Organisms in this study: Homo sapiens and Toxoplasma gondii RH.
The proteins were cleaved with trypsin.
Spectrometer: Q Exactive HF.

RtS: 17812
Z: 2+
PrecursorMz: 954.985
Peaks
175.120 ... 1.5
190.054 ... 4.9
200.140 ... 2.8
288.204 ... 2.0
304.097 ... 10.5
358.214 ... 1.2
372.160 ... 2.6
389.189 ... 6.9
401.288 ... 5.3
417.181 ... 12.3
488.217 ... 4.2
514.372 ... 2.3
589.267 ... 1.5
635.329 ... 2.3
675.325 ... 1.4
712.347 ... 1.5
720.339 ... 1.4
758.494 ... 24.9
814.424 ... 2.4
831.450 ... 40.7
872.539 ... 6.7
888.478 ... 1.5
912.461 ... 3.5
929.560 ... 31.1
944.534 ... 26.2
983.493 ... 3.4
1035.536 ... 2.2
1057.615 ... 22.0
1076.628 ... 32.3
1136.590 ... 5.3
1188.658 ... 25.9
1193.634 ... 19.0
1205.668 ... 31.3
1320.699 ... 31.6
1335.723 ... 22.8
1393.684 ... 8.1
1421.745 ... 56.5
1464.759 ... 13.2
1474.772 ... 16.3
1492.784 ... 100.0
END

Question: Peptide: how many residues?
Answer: The peptide is 16 residues long.

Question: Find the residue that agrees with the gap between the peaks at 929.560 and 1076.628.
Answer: The gap equals 147.068 and corresponds to phenylalanine (F), which has a residue mass of 147.068.

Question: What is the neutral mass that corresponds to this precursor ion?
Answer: The expression (m/z − 1.00728) × 2 evaluates to 1907.955 Da.

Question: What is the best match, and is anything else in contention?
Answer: [+42.0106]-M[+15.9949]NIATDEFGNPFIILR - 99%

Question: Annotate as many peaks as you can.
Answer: 175.120 = y1 | 190.054 = b1 | 288.204 = y2 | 304.097 = b2 | 358.214 = int PFI | 389.189 = a3 | 401.288 = y3 | 417.181 = b3 | 488.217 = b4 | 514.372 = y4 | 589.267 = b5 | 758.494 = y6 | 872.539 = y7 | 929.560 = y8 | 1076.628 = y9 | 1205.668 = y10 | 1320.699 = y11 | 1421.745 = y12 | 1474.772 = y13-H2O | 1492.784 = y13
Probably co-isolated: LAMQEFMILPVGAANFR (2+, m/z 954.50): 635.329 = y6 | 720.339 = b6 | 831.450 = y8 | 944.534 = y9 | 1057.615 = y10 | 1188.658 = y11 | 1335.723 = y12